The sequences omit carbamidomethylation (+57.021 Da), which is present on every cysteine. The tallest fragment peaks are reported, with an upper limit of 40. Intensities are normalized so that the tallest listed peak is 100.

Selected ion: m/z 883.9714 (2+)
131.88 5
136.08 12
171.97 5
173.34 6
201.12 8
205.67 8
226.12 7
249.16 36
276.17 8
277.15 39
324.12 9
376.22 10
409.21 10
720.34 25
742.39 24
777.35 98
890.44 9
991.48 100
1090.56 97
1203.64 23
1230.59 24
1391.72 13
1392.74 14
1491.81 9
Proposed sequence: YLVSTLVTIGPSMETR
Conf.: firm, 99%
Precursor error: -0.1 ppm; Share of listed intensity explained: 80%; Bonds covered: 9 of 15; Measured neutral mass: 1765.928 Da
Ion assignments: 276.17 (y2) | 720.34 (y6) | 777.35 (y7) | 890.44 (y8) | 991.48 (y9) | 1090.56 (y10) | 1203.64 (y11) | 1391.72 (y13) | 277.15 (b2) | 376.22 (b3) | 249.16 (a2) | 201.12 (int. VT) | 136.08 (Imm-Y)

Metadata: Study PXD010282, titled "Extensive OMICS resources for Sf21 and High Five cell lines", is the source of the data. The study covers Spodoptera frugiperda and Trichoplusia ni. Sample conditions: strain: High Five; material: cells; extract: tryptic peptides, high pH reversed-phase prefractionated; method: MaxQuant Andromeda peak list, HCD FTMS. Proteins were digested with trypsin. Where isotope peaks gave a fragment's charge, it was converted to its singly charged m/z.